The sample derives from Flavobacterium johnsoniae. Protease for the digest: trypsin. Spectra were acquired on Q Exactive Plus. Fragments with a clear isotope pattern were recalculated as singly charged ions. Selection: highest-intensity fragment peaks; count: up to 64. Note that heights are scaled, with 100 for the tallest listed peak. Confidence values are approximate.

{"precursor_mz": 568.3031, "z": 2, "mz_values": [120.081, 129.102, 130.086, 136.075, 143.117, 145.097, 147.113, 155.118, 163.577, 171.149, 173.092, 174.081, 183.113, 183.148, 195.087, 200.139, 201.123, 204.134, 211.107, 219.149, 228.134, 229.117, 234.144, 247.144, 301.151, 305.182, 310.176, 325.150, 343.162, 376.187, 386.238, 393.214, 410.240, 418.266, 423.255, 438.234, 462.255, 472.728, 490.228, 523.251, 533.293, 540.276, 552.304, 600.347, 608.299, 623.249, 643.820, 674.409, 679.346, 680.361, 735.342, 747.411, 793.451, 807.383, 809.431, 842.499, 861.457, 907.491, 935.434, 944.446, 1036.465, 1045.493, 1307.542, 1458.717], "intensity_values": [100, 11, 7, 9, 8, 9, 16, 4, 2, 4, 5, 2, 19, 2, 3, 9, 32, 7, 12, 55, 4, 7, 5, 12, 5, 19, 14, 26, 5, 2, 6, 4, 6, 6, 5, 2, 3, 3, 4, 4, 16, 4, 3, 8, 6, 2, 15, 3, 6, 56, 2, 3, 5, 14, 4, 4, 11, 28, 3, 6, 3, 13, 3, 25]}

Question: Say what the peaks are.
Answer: 147.113 is y1 +K | 204.134 is y2 +G | 305.182 is y3 +T | 418.266 is y4 +I | 533.293 is y5 +D | 680.361 is y6 +F | 793.451 is y7 +I | 907.491 is y8 +N | 229.117 is b2 +EV | 343.162 is b3 +N | 129.102 is y1-H2O | 130.086 is y1-NH3 | 211.107 is b2-H2O | 325.150 is b3-H2O | 438.234 is b4-H2O | 201.123 is a2 | 200.139 is internal-NI-CO | 228.134 is internal-NI | 376.187 is internal-IFD | 490.228 is internal-NIFD | 120.081 is Imm-F

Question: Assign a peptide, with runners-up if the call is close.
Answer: EVNIFDITGK
Estimated probability: 0.99
Alternative assignments: -